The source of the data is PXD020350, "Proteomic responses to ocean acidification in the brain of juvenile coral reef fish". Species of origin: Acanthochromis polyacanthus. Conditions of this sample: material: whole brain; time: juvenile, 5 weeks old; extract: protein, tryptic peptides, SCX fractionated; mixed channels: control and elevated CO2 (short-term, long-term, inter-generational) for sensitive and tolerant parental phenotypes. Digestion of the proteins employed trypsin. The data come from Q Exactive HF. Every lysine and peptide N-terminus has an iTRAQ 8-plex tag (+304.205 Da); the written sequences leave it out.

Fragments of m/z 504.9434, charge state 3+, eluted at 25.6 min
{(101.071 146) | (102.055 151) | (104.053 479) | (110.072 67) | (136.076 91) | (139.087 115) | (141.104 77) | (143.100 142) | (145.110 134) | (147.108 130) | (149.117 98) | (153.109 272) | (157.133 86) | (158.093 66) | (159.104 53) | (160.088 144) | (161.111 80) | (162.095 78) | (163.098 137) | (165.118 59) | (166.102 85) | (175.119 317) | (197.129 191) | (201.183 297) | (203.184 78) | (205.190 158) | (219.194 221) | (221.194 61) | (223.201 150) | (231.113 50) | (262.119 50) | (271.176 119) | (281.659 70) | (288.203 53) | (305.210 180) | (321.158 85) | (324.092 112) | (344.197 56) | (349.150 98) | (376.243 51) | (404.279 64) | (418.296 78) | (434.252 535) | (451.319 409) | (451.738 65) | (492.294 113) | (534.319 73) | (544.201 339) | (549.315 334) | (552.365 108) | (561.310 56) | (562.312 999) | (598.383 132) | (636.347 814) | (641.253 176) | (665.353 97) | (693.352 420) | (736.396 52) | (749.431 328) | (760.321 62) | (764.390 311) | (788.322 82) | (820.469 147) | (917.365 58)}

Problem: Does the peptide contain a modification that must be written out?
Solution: No modification to report.

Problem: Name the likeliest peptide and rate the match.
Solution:
1. EQMAISGGFIR | 99%

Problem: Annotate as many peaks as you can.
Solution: [(101.07, "immonium Q"), (102.06, "immonium E"), (104.05, "immonium M"), (158.09, "y1-NH3"), (175.12, "y1"), (262.12, "internal-GGF"), (271.18, "y2-NH3"), (288.20, "y2"), (305.21, "whole tag"), (349.15, "internal-SGGF"), (434.25, "b1"), (492.29, "y4"), (534.32, "a2"), (549.32, "y5"), (562.31, "b2"), (636.35, "y6"), (693.35, "b3"), (736.40, "a4"), (749.43, "y7"), (764.39, "b4"), (820.47, "y8")]

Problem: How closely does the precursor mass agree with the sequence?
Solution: Compared with the calculated m/z (504.9430), the error amounts to +0.7 ppm.